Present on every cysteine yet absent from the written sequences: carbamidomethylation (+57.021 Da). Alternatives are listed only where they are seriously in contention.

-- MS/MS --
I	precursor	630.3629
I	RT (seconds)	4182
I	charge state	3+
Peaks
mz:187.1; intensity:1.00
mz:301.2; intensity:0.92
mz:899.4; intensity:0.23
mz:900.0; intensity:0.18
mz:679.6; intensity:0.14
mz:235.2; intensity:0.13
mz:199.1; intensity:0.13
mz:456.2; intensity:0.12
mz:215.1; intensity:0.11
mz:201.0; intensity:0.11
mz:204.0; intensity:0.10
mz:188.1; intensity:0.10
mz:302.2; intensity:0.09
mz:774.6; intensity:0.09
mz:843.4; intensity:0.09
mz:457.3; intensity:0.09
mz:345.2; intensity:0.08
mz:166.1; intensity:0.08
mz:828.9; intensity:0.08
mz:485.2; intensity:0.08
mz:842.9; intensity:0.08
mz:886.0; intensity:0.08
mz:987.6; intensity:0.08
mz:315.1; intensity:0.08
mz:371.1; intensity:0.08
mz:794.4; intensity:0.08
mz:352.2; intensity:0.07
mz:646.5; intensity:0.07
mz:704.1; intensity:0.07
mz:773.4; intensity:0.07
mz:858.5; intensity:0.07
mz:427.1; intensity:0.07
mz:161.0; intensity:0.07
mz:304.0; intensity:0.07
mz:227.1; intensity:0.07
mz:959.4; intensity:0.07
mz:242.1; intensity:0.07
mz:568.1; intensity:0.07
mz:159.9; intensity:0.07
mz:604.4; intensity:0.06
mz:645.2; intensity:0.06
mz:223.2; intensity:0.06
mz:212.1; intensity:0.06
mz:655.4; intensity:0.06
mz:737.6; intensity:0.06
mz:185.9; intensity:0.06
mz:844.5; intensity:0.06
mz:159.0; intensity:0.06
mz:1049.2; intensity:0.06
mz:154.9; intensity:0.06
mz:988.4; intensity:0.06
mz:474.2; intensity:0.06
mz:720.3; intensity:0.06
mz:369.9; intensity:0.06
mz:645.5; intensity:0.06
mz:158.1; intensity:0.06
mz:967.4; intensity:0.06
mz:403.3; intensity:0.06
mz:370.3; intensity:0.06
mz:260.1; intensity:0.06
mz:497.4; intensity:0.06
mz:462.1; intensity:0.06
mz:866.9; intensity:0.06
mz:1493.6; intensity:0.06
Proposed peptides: {"TLQTSATLKDLLFGVPGK": 0.90}
Mods: none
Theoretical neutral mass: 1888.0670 Da
Intensity explained: 40%
Cleavages seen: 5 of 17
Protein match: Sterol regulatory element-binding protein cleavage-activating protein (SCAP, Q12770)
Residues: 202-219
Protein's organism: Homo sapiens
Stretches of unproven order: T1-L2, Q3-L12, F13-G14, G17-K18
Fragment matches: a2 at 187.1, y3 at 301.2, b2 at 215.1, y4++ at 201.0, y2 at 204.0, b16++ at 843.4, y16-H2O++ at 828.9, y17-NH3++ or y17-H2O++ at 886.0, a3 at 315.1, b4-NH3 at 427.1, y6 at 604.4

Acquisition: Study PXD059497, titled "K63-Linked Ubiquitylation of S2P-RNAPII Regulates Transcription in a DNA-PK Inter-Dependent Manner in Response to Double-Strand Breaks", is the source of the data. The analysed material came from Homo sapiens. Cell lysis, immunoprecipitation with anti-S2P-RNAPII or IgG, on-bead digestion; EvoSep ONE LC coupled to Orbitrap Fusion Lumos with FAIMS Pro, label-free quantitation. Conditions of this sample: strain: U2OS; material: cell lysate immunoprecipitate; treatment: untreated control; antibody: control IgG; extract: immunoprecipitation, on-bead digestion. Proteins were digested with trypsin. Instrument used: Orbitrap Fusion Lumos. Fragmentation used: HCD. MS2 resolution: low (0.5 m/z tolerance).